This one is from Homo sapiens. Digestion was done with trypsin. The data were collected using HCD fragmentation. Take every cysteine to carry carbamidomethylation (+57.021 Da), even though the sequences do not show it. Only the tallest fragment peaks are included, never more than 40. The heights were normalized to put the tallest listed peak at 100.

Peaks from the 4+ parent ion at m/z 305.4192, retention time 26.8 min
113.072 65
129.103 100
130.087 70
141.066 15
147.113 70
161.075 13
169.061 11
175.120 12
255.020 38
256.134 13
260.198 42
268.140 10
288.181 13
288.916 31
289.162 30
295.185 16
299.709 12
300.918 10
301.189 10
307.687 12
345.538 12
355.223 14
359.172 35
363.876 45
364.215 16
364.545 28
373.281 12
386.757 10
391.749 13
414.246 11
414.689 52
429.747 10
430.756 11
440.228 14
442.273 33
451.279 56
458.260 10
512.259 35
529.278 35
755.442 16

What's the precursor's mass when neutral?
The m/z less the proton mass (1.00728), all multiplied by 4, is 1217.648 Da.

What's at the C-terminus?
Residue: lysine (K).

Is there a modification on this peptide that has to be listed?
No modifications to list.

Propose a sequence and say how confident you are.
EGMERKDLLK
How sure: 99%

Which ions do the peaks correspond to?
{"y1-H2O": 129.103, "y1-NH3": 130.087, "y1": 147.113, "y7 2+": 451.279, "b7-H2O 2+": 414.689, "y9 3+": 363.876, "y2": 260.198, "int(ERKD)": 529.278, "y7-H2O 2+": 442.273, "y3": 373.281, "int(ERK)": 414.246, "b2-H2O": 169.061, "precursor-H2O 4+": 300.918, "y6 2+": 386.757, "y7 3+": 301.189}

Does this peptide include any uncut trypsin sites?
2 skipped, after R5 and K6.

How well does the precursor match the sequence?
The expected m/z is 305.4182, making the error +3.2 ppm.

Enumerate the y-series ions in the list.
y1, y2, y3, y6, y7 and y9.